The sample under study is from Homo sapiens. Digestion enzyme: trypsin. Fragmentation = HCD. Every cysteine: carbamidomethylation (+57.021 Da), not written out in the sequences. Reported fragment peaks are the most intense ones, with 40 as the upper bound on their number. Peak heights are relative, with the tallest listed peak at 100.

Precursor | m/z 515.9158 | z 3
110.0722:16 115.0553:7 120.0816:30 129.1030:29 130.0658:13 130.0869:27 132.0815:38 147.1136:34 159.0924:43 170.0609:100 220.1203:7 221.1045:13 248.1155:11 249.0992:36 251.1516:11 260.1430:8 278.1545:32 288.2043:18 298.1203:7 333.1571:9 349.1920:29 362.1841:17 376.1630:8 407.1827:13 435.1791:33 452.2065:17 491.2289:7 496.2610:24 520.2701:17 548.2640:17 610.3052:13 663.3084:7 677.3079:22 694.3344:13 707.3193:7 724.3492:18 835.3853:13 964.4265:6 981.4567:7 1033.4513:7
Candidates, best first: {"WQHLEQNNFAMK": "99%"}
Chemical formula: C69H100N20O19S; Calculated mass: 1544.7194 Da; Error: +4.0 ppm; Explained intensity: 62%; Cleavages seen: 9 of 11; Organism: Homo sapiens
Fragment matches: 110.0722 is immonium H, 120.0816 is immonium F, 129.1030 is y1-H2O, 130.0869 is y1-NH3, 147.1136 is y1, 159.0924 is immonium W, 251.1516 is int HL, 260.1430 is y2-H2O, 278.1545 is y2, 298.1203 is b2-NH3, 333.1571 is int NFA, 349.1920 is y3, 376.1630 is int NNF, 435.1791 is b3-NH3, 452.2065 is b3, 491.2289 is y8++, 496.2610 is y4, 548.2640 is b4-NH3, 610.3052 is y5, 677.3079 is b5-NH3, 694.3344 is b5, 707.3193 is y6-NH3, 724.3492 is y6, 835.3853 is y7-NH3, 964.4265 is y8-NH3, 981.4567 is y8, 1033.4513 is b8-NH3